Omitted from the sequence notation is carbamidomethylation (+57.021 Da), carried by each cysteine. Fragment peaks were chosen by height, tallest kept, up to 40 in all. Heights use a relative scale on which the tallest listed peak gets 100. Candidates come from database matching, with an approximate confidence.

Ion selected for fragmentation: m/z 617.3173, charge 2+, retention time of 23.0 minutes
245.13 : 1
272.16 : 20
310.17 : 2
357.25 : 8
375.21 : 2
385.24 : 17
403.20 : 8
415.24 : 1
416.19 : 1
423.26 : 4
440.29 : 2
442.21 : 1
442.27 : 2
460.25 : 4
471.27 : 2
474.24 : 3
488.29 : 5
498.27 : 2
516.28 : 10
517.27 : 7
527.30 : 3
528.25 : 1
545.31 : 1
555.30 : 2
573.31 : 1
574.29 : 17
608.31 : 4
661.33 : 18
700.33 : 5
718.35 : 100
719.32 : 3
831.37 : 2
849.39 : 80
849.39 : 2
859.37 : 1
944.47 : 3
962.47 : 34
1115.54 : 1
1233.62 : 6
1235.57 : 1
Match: TGIIMGSGGPSTR (confidence 99%)
Modified residues: none | Molecular formula: C50H88N16O18S | Calculated monoisotopic mass: 1232.6183 Da | Bonds covered: 7 of 12 | Source protein: 3-oxoacyl-[acyl-carrier-protein] synthase 1 (fabB, Q57A94) | Residues: 98-110 | Neutral mass: 1232.620 Da
Peak assignments:
245.13 : 1 [?]
272.16 : 20 [b3]
310.17 : 2 [?]
357.25 : 8 [a4]
375.21 : 2 [?]
385.24 : 17 [b4]
403.20 : 8 [?]
415.24 : 1 [int. GIIM]
416.19 : 1 [?]
423.26 : 4 [?]
440.29 : 2 [?]
442.21 : 1 [?]
442.27 : 2 [?]
460.25 : 4 [y4]
471.27 : 2 [?]
474.24 : 3 [?]
488.29 : 5 [?]
498.27 : 2 [b5-H2O]
516.28 : 10 [?]
517.27 : 7 [y5]
527.30 : 3 [?]
528.25 : 1 [?]
545.31 : 1 [a6]
555.30 : 2 [b6-H2O]
573.31 : 1 [b6]
574.29 : 17 [y6]
608.31 : 4 [precursor-H2O++]
661.33 : 18 [y7]
700.33 : 5 [?]
718.35 : 100 [y8]
719.32 : 3 [?]
831.37 : 2 [y9-H2O]
849.39 : 80 [?]
849.39 : 2 [y9]
859.37 : 1 [?]
944.47 : 3 [y10-H2O]
962.47 : 34 [y10]
1115.54 : 1 [y12-NH3]
1233.62 : 6 [precursor]
1235.57 : 1 [?]

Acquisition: The sample under study is from Brucella abortus. Cells lysed with DDM buffer and sonicated; avidin blocking; MpcA-StrepTag affinity purification on MagStrep XT beads; FASP tryptic digestion; LC-MS/MS on a timsTOF Pro. Conditions of this sample: material: cell lysate; extract: Strep-tag affinity pull-down of MpcA (MagStrep XT beads). The protein sample was treated with trypsin for digestion. MS instrument: timsTOF Pro.